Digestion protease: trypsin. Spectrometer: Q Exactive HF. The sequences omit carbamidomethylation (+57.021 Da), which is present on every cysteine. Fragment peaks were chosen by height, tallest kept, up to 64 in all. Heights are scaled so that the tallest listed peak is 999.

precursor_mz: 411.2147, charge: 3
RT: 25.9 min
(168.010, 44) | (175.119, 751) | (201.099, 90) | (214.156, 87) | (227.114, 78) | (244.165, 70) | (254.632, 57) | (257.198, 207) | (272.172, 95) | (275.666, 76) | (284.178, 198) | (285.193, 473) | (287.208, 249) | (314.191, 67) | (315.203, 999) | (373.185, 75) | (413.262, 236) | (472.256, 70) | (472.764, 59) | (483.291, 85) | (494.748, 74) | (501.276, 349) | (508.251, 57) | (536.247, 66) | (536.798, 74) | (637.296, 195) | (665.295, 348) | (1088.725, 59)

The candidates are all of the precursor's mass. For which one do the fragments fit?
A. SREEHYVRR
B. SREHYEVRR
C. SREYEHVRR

C. Ion types: b and y; matched: 3 for A, 3 for B and 6 for C.

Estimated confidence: very high
Fragment annotation:
175.119  y1+
284.178  y4++
494.748  y7++
373.185  b3+
536.247  b4+
665.295  b5+
314.191  y2-NH3+
413.262  y3-NH3+
275.666  y4-NH3++
227.114  b2-NH3+
508.251  a4+
637.296  a5+